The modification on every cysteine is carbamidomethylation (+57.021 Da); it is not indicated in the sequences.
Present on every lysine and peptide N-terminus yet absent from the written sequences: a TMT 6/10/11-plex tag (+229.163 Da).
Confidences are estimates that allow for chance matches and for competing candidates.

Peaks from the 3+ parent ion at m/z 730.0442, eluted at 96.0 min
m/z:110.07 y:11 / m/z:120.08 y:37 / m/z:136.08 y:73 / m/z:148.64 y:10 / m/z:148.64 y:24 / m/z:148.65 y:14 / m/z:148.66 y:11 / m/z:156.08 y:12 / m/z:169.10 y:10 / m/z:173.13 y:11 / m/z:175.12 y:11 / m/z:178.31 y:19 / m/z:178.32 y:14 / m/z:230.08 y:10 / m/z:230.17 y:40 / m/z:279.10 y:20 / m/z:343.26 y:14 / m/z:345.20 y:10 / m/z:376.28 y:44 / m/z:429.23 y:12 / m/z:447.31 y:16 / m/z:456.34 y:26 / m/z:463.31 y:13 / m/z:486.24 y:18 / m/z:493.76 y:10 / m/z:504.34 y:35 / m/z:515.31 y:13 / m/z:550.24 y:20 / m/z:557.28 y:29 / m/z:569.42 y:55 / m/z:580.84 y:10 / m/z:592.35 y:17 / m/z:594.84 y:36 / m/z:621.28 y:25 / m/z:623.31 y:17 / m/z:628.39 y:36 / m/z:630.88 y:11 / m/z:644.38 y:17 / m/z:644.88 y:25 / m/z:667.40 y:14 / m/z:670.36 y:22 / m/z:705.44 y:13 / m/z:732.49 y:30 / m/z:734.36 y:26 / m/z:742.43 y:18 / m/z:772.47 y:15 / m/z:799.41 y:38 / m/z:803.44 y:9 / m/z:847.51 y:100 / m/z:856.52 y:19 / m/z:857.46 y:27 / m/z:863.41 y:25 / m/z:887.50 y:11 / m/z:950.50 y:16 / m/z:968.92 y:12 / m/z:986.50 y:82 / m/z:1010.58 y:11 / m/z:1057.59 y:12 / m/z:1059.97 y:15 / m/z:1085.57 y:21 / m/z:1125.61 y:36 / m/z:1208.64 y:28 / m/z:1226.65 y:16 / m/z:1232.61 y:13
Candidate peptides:
1. LLLYDYDTVELANM(+15.99)NR, probability 99%
Modified residues: oxidation on M14
Chemical formula: C94[13C]4H155N22[15N]O31S
Theoretical neutral mass: 2187.1085 Da
Precursor mass error: +1.1 ppm
Intensity explained: 44%
Backbone bonds with an ion: 13 of 15
Measured neutral mass: 2187.111 Da
Residues the ladder does not order: N13-N15
Fragment assignments:
m/z:110.07 y:11 ion:? / m/z:120.08 y:37 ion:? / m/z:136.08 y:73 ion:imm. Y / m/z:148.64 y:10 ion:? / m/z:148.64 y:24 ion:? / m/z:148.65 y:14 ion:? / m/z:148.66 y:11 ion:? / m/z:156.08 y:12 ion:? / m/z:169.10 y:10 ion:? / m/z:173.13 y:11 ion:? / m/z:175.12 y:11 ion:y1 / m/z:178.31 y:19 ion:? / m/z:178.32 y:14 ion:? / m/z:230.08 y:10 ion:? / m/z:230.17 y:40 ion:tag ion / m/z:279.10 y:20 ion:? / m/z:343.26 y:14 ion:b1 / m/z:345.20 y:10 ion:? / m/z:376.28 y:44 ion:? / m/z:429.23 y:12 ion:? / m/z:447.31 y:16 ion:? / m/z:456.34 y:26 ion:b2 / m/z:463.31 y:13 ion:? / m/z:486.24 y:18 ion:y4-CH4SO / m/z:493.76 y:10 ion:? / m/z:504.34 y:35 ion:? / m/z:515.31 y:13 ion:? / m/z:550.24 y:20 ion:y4 / m/z:557.28 y:29 ion:y5-CH4SO / m/z:569.42 y:55 ion:b3 / m/z:580.84 y:10 ion:? / m/z:592.35 y:17 ion:? / m/z:594.84 y:36 ion:? / m/z:621.28 y:25 ion:y5 / m/z:623.31 y:17 ion:? / m/z:628.39 y:36 ion:? / m/z:630.88 y:11 ion:? / m/z:644.38 y:17 ion:? / m/z:644.88 y:25 ion:? / m/z:667.40 y:14 ion:? / m/z:670.36 y:22 ion:y6-CH4SO / m/z:705.44 y:13 ion:? / m/z:732.49 y:30 ion:b4 / m/z:734.36 y:26 ion:y6 / m/z:742.43 y:18 ion:? / m/z:772.47 y:15 ion:? / m/z:799.41 y:38 ion:y7-CH4SO / m/z:803.44 y:9 ion:? / m/z:847.51 y:100 ion:b5 / m/z:856.52 y:19 ion:? / m/z:857.46 y:27 ion:? / m/z:863.41 y:25 ion:y7 / m/z:887.50 y:11 ion:? / m/z:950.50 y:16 ion:? / m/z:968.92 y:12 ion:? / m/z:986.50 y:82 ion:? / m/z:1010.58 y:11 ion:b6 / m/z:1057.59 y:12 ion:? / m/z:1059.97 y:15 ion:? / m/z:1085.57 y:21 ion:? / m/z:1125.61 y:36 ion:b7 / m/z:1208.64 y:28 ion:b8-H2O / m/z:1226.65 y:16 ion:b8 / m/z:1232.61 y:13 ion:?

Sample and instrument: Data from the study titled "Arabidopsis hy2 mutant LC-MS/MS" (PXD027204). The analysed material came from Arabidopsis thaliana. The sample: strain: Col-4; material: seedlings; genotype: wild type; medium: half-strength Murashige and Skoog, 1% sucrose, agar; fraction: 5. Proteolytic enzyme: trypsin. Data were collected with HCD fragmentation on Orbitrap Fusion Lumos.